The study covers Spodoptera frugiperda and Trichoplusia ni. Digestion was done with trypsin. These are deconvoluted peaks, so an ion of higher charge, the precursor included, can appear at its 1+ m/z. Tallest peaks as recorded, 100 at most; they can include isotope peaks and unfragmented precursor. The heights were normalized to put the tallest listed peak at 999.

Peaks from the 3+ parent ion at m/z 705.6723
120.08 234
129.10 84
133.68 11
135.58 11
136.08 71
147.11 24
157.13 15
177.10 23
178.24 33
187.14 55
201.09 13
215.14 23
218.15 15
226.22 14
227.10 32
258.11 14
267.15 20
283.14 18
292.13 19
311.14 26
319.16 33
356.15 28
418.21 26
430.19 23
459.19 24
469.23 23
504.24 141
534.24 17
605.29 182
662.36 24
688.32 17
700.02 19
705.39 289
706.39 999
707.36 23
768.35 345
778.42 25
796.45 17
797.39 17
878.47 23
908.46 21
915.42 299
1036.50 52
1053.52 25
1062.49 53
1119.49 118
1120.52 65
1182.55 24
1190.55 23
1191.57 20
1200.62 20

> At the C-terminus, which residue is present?
Lysine, written K.

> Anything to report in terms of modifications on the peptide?
The answer is no.

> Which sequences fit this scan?
1. QKPEELAEAGFFYTGQGDK: 0.99

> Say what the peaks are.
| m/z | ion |
|---|---|
| 768.35 | y7 |
| 915.42 | y8 |
| 120.08 | b2-18^2+ |
| 605.29 | y6 |
| 504.24 | y5 |
| 129.10 | y1-18 |
| 136.08 | Y immonium |
| 1062.49 | y9 |
| 1036.50 | b10-17 |
| 319.16 | y3 |
| 227.10 | int. PE |
| 356.15 | int. PEE |
| 311.14 | int. FY |
| 1053.52 | b10 |
| 778.42 | b7-18 |
| 147.11 | y1 |
| 1190.55 | y11 |
| 469.23 | int. PEEL |
| 430.19 | y4-17 |
| 283.14 | int. FY-28 |
| 797.39 | b14-18^2+ |
| 258.11 | int. EAG |
| 201.09 | int. AE |

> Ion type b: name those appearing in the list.
b10.

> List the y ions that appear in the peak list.
y1, y3, y5, y6, y7, y8, y9 and y11.